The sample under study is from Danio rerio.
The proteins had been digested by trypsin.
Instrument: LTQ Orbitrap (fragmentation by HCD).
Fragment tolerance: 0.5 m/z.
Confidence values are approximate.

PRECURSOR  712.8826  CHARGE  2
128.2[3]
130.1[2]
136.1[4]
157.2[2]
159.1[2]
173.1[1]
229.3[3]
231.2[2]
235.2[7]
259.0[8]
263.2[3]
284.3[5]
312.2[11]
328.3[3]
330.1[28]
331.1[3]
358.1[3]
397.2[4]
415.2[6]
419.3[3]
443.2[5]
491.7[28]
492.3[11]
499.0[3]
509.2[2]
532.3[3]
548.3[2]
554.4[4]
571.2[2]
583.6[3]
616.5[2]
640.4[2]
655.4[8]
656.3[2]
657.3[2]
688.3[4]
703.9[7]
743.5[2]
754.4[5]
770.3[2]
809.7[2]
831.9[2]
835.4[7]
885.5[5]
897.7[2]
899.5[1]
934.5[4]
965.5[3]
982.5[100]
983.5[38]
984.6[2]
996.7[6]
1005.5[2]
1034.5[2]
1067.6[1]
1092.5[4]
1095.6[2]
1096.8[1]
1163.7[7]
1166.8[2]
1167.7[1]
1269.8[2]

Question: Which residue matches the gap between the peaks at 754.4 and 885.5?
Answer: A gap of 131.1 fits methionine (M), residue mass 131.0.

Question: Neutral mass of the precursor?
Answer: 1423.751 Da, obtained as 2 × (m/z − 1.00728).

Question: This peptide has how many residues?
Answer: 13 amino acid residues.

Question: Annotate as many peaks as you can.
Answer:
554.4,y5
655.4,y6
328.3,y6^2
754.4,y7
885.5,y8
982.5,y9
491.7,y9^2
548.3,y10^2
1166.8,y11
259.0,b2
330.1,b3
443.2,b4
965.5,y9-17
312.2,b3-18
231.2,a2
415.2,a4
703.9,prec-18^2
656.3,y6 M+1
983.5,y9 M+1
1167.7,y11 M+1

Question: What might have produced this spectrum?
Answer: EEAIPMVTGPKPR (99%)

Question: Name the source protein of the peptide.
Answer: Vitellogenin 6 precursor (vtg6, A0A8M1NG90), residues 760 to 772; it is shared, with other genes numbering 2.

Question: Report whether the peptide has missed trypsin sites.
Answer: Zero.

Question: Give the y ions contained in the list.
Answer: y5, y6, y7, y8, y9, y10 and y11.